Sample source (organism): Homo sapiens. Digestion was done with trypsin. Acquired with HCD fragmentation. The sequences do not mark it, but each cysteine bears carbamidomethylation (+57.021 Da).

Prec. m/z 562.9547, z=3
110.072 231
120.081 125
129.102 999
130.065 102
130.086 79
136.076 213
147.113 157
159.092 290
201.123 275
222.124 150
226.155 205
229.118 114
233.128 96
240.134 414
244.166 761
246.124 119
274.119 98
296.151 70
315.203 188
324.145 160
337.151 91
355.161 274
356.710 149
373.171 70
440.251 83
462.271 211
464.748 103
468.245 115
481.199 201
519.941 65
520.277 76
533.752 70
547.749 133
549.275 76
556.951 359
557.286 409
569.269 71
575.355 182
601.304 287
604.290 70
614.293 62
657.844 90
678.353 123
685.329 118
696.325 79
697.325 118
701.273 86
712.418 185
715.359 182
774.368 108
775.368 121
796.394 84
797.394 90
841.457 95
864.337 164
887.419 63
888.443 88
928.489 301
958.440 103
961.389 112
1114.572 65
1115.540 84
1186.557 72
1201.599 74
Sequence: EKDLSWSEHLFAPK (confidence 99%)
PTMs: none
Formula: C78H115N19O23
Theoretical neutral mass: 1685.8413 Da
Precursor mass error: +0.6 ppm
Intensity explained: 72%
Bonds covered: 13 of 13
Species: Homo sapiens
Labelled peaks: 110.072 imm(H), 120.081 imm(F), 129.102 y1-H2O, 130.086 y1-NH3, 147.113 y1, 159.092 imm(W), 201.123 LS internal, 226.155 y2-H2O, 229.118 DL internal, 240.134 b2-H2O, 244.166 y2, 246.124 SW-CO internal, 274.119 SW internal, 315.203 y3, 355.161 b3-H2O, 356.710 y6(2+), 373.171 b3, 462.271 y4, 464.748 y8(2+), 468.245 b4-H2O, 519.941 y13(3+), 520.277 y13(3+) isotope, 547.749 b9-H2O(2+), 549.275 y9-NH3(2+), 556.951 parent-H2O(3+), 557.286 parent-H2O(3+) isotope, 575.355 y5, 601.304 y10(2+), 604.290 b10-H2O(2+), 657.844 y11(2+), 712.418 y6, 715.359 y12(2+), 841.457 y7, 928.489 y8, 1114.572 y9, 1201.599 y10